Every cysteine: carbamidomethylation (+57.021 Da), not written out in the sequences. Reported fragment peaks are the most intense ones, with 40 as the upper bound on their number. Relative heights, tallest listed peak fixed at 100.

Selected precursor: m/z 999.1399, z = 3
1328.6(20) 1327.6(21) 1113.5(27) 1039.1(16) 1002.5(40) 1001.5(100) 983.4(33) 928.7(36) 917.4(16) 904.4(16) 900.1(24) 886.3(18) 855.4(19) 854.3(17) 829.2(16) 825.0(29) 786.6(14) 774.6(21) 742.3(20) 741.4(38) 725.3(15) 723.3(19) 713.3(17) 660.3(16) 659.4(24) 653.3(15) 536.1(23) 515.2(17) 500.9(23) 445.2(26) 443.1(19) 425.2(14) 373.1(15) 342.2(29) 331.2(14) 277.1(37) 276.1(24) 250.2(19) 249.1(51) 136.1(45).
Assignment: IYAGDEACDKYGTFQYLPEDTLNAIK
Posterior probability: 90%
Not ruled out: none
Chemical formula: C134H199N31O45S
Monoisotopic mass: 2994.3957 Da
Error: +0.7 ppm
Share of listed intensity explained: 44%
From protein: Isocitrate dehydrogenase [NADP] (Tery_0071, Q11A94)
Location: 68-93
Organism: Trichodesmium erythraeum
Order taken from the database: I1-Y2, A3-D9, K10-Y11, G12-T13, F14-Y16, P18-D20, T21-L22, A24-K26
Matched peaks: y17 2+ = 1001.5, a2 = 249.1, Imm-Y = 136.1, b2 = 277.1, y9-NH3 = 983.4, y10 = 1113.5, y4 = 445.2, y6 = 659.4, y9 2+ = 500.9, y15 2+ = 855.4, b13 2+ = 723.3, y8-NH3 = 886.3, y3 = 331.2

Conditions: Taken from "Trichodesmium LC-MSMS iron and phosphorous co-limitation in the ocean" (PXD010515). In terms of species, the sample is from Trichodesmium erythraeum IMS101. Conditions of this sample: strain: IMS101. Cleavage enzyme: trypsin. The instrument was Orbitrap Fusion. The fragment scans are low resolution (about ±0.5 m/z).